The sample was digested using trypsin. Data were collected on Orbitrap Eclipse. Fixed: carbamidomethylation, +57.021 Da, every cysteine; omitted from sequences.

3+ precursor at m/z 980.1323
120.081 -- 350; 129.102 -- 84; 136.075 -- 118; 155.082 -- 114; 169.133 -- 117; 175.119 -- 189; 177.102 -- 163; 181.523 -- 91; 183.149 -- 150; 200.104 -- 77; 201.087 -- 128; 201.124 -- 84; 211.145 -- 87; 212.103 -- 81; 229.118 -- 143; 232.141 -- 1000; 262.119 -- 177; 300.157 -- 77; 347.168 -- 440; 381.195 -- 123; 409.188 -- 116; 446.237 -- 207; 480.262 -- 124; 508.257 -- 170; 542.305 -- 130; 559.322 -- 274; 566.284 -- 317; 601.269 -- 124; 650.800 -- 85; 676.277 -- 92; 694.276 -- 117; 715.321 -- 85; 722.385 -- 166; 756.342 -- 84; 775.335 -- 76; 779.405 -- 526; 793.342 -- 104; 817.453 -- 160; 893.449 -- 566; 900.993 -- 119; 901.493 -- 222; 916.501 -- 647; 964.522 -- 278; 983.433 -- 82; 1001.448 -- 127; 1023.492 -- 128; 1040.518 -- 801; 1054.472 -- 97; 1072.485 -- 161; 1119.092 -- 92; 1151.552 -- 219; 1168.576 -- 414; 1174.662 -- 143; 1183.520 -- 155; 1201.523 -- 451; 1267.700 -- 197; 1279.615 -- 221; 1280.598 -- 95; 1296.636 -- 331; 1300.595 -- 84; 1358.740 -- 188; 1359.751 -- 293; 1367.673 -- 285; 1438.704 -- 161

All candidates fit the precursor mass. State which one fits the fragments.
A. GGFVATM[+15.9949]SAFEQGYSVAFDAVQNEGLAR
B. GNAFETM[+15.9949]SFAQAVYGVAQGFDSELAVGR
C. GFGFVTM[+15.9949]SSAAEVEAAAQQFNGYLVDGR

GFGFVTM[+15.9949]SSAAEVEAAAQQFNGYLVDGR, labeled C. Number of matched b and y ions: 2 for A, 2 for B and 21 for C.

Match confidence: 99%
Peaks accounted for:
Imm-F	120.081
Imm-Y	136.075
y1	175.119
a2	177.102
internal AQ	200.104
internal AE	201.087
internal VT	201.124
internal EV	229.118
y2	232.141
b3	262.119
internal AEV	300.157
y3	347.168
a4	381.195
b4	409.188
y4	446.237
a5	480.262
b5	508.257
y5	559.322
y6	722.385
b7	756.342
y7	779.405
y8	893.449
b10-H2O	983.433
b10	1001.448
y9-NH3	1023.492
y9	1040.518
b11-H2O	1054.472
b11	1072.485
y10-NH3	1151.552
y10	1168.576
b12-H2O	1183.520
b12	1201.523
y11-NH3	1279.615
y11	1296.636
b13	1300.595
y12	1367.673
y13	1438.704